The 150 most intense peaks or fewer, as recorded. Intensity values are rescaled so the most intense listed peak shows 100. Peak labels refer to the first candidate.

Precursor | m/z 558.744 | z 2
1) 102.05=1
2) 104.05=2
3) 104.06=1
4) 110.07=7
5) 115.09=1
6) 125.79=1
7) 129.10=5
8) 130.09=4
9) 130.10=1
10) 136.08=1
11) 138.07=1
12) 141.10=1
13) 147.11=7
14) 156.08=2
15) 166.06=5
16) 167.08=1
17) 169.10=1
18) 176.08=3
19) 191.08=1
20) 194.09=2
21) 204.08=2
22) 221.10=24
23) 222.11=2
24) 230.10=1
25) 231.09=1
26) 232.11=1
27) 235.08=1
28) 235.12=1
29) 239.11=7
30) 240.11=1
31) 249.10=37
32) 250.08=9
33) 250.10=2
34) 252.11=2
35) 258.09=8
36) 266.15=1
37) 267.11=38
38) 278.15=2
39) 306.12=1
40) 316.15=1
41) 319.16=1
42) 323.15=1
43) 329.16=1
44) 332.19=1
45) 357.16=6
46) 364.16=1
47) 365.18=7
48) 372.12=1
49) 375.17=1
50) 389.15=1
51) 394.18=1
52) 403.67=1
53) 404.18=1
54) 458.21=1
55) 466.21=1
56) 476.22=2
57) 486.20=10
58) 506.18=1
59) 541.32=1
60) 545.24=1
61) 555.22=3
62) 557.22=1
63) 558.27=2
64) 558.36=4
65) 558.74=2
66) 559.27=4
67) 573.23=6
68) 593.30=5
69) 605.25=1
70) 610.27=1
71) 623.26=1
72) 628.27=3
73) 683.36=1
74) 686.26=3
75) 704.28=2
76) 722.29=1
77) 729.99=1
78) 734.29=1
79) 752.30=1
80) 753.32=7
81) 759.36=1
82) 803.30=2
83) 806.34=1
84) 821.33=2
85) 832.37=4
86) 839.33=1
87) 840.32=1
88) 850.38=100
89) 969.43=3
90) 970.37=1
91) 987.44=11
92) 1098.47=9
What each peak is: 850.38 [y7] | 267.11 [b2] | 249.10 [b2-H2O] | 987.44 [y8] | 486.20 [int(PC(cam)VE)] | 258.09 [int(PC(cam))] | 753.32 [y6] | 239.11 [a2] | 147.11 [y1] | 365.18 [y3] | 110.07 [imm(H)] | 357.16 [int(PC(cam)V)] | 573.23 [int(PC(cam)VES)] | 593.30 [y5] | 129.10 [y1-H2O] | 832.37 [y7-H2O] | 130.09 [y1-NH3] | 969.43 [y8-H2O] | 821.33 [b7-H2O] | 278.15 [y2] | 104.05 [imm(M)] | 558.74 [parent++] | 476.22 [y4-H2O] | 230.10 [int(PC(cam)-CO)] | 605.25 [b5-H2O] | 839.33 [b7] | 506.18 [b4-H2O] | 389.15 [int(C(cam)VE)] | 752.30 [b6] | 623.26 [b5] | 102.05 [a1] | 734.29 [b6-H2O] | 364.16 [b3] | 970.37 [b8] | 316.15 [int(VES)] | 235.12 [int(HP)] | 240.11 [a2 isotope] | 130.10 [y1-H2O isotope]
Interpretation: EHPC(cam)VESMK
Match confidence: secure, 99%
Competing matches: none found
PTMs: carbamidomethylation on C4 | Molecular formula: C45H73N13O16S2 | Matched intensity: 73% | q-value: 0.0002 | Precursor neutral mass: 1115.473 Da

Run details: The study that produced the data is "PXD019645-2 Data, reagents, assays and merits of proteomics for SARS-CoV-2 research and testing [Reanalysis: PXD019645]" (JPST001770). Cleavage enzyme: trypsin. The peptides were measured on Orbitrap Fusion Lumos.